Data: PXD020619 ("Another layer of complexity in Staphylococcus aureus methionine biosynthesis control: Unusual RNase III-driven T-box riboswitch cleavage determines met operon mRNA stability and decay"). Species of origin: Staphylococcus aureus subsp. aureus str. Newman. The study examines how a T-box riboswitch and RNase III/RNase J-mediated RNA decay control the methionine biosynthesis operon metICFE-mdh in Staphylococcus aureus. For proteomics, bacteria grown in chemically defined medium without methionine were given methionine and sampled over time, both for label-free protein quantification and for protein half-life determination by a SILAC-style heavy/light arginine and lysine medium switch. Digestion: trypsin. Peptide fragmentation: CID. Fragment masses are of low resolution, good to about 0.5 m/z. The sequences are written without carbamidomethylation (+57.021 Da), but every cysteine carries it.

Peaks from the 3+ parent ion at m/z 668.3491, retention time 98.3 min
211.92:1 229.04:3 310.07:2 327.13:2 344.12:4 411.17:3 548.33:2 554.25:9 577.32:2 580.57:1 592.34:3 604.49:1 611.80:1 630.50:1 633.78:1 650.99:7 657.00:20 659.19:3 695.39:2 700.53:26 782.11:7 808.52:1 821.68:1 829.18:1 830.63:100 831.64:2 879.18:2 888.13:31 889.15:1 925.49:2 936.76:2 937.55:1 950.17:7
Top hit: NNDPYPQELEHTALLIK[Label:13C(6)15N(2)] (0.90)
Formula: C83[13C]6H139N21[15N]2O29
Theoretical neutral mass: 2002.0251 Da
Precursor mass error: +0.2 ppm
Bond coverage: 4 of 16
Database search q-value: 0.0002
Protein match: Coproporphyrin III ferrochelatase (cpfC, P64124)
Protein positions: 191-207
Species: Staphylococcus aureus
Stretches of unproven order: P6-K17
Ions assigned:
m/z 229.04: b2
m/z 327.13: b3-NH3
m/z 344.12: b3
m/z 554.25: y14^3
m/z 700.53: y12^2
m/z 782.11: y13^2
m/z 830.63: y14^2
m/z 879.18: y15-H2O^2
m/z 888.13: y15^2